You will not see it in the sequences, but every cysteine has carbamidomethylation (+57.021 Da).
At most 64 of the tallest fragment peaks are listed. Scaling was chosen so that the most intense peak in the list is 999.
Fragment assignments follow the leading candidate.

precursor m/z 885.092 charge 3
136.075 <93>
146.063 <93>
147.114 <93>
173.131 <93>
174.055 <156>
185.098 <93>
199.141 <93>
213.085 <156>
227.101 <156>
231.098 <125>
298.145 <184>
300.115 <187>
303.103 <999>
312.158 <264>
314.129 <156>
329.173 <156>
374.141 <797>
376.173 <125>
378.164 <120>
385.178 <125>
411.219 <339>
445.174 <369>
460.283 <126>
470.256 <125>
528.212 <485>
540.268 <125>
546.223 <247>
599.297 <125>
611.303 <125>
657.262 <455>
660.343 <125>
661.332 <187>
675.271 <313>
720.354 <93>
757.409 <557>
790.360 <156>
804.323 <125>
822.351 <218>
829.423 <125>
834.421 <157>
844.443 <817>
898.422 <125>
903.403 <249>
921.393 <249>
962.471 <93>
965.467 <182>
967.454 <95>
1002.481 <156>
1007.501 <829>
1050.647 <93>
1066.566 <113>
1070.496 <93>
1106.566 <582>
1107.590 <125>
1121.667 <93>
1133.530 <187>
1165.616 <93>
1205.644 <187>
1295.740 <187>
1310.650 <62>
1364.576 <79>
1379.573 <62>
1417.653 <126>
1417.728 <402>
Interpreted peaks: {"303.103": "b2", "1007.501": "y9", "844.443": "y8", "374.141": "b3", "1106.566": "y10", "757.409": "y7", "528.212": "b5-H2O", "657.262": "b6-H2O", "1417.728": "y13", "445.174": "b4", "675.271": "b6", "312.158": "PDV internal", "903.403": "b8-H2O", "921.393": "b8", "546.223": "b5", "1205.644": "y11", "174.055": "b1", "227.101": "PE internal", "460.283": "y4", "231.098": "TE internal", "540.268": "PEAIE internal", "611.303": "PEAIEA internal", "804.323": "b7-H2O", "378.164": "TEF internal", "136.075": "imm Y", "146.063": "a1", "147.114": "y1"}
Proposed sequence: [Acetyl]-MEAATEFVVESPDVVYSPEAIEAK (prob. 0.99)
Modified residues: acetylation on the N-terminus; Elemental formula: C118H181N25O42S; Monoisotopic mass: 2652.2517 Da; Order not shown by the fragments: F7-V8, V9-S11, P12-D13, P18-A20, I21-A23

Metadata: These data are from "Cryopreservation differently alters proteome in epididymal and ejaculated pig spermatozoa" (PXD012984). Derived from Sus scrofa domesticus. Sample details: material: spermatozoa. The peptides come from proteins digested with trypsin. Instrument = TripleTOF 5600.